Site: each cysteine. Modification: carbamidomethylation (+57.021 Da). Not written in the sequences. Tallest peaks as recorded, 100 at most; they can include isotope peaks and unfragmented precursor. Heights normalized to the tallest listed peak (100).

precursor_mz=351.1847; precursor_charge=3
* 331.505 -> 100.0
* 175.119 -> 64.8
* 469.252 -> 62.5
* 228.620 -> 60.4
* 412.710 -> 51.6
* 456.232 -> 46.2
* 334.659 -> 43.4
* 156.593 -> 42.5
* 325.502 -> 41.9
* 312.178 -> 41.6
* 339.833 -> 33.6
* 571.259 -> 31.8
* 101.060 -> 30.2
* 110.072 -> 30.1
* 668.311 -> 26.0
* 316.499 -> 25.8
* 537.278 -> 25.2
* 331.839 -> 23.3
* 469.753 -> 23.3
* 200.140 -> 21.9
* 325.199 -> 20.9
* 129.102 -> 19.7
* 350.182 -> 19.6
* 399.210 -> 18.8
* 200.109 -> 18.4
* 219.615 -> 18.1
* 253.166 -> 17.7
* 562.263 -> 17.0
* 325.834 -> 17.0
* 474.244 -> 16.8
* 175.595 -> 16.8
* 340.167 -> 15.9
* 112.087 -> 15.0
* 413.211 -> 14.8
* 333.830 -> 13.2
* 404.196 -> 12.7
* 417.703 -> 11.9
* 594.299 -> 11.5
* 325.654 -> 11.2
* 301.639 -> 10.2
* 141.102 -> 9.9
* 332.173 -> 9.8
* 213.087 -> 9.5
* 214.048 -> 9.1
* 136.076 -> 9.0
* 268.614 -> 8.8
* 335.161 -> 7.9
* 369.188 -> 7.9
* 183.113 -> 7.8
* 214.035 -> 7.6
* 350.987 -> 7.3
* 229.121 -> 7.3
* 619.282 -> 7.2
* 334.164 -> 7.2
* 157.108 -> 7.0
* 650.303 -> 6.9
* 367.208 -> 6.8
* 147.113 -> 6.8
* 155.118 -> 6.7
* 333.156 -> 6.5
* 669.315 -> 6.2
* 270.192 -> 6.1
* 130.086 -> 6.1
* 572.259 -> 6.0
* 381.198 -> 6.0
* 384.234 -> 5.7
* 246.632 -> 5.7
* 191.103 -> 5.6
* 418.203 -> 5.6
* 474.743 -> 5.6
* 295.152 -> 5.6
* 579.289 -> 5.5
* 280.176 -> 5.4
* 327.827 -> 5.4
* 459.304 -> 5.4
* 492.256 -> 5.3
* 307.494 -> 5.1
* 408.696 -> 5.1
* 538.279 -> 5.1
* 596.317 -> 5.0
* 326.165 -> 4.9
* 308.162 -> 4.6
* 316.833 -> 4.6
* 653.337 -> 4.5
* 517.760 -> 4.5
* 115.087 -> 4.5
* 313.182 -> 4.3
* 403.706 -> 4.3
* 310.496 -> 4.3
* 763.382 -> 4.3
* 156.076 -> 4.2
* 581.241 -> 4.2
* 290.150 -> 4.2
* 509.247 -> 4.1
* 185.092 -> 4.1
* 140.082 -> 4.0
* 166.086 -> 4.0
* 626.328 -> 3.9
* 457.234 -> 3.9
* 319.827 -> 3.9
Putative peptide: NLRPDGSHR (99%)
Modifications: none
Elemental formula: C42H70N18O14
Precursor mass error: +0.4 ppm
Share of listed intensity explained: 52%
Backbone bonds with an ion: 8 of 8
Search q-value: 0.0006
Source protein: Hepatocyte growth factor activator (hgfac.L, A0A974DXW0)
Position in protein: 31-39
Precursor neutral mass: 1050.532 Da
Specificity: one end was not made by the enzyme
Order not shown by the fragments: none
What each peak is: 110.072 = H immonium, 112.087 = R-NH3 immonium, 156.593 = y2++, 157.108 = y1-H2O, 175.119 = y1, 185.092 = internal PD-CO, 191.103 = y3-H2O++, 200.109 = y3++, 200.140 = a2, 213.087 = internal PD, 219.615 = y4-H2O++, 228.620 = y4++, 229.121 = y4++ isotope, 270.192 = internal LR, 290.150 = b5-NH3++, 295.152 = y2-NH3, 312.178 = y2, 313.182 = y2 isotope, 325.654 = y6-H2O++, 334.659 = y6++, 335.161 = y6++ isotope, 367.208 = b3-NH3, 369.188 = internal RPD, 381.198 = y3-H2O, 384.234 = b3, 399.210 = y3, 403.706 = y7-H2O++, 404.196 = y7-NH3++, 412.710 = y7++, 413.211 = y7++ isotope, 456.232 = y4, 457.234 = y4 isotope, 469.252 = y8++, 469.753 = y8++ isotope, 571.259 = y5, 572.259 = y5 isotope, 579.289 = b5-NH3, 596.317 = b5, 650.303 = y6-H2O, 653.337 = b6, 668.311 = y6, 669.315 = y6 isotope

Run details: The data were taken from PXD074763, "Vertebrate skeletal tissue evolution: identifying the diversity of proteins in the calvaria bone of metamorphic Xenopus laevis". Sample origin: Xenopus laevis. Sample conditions: material: calvaria bone (frontoparietal); time: stage NF60 (metamorphic tadpole). The digesting enzyme was trypsin. Fragment spectra were generated by HCD and measured on Q Exactive HF-X.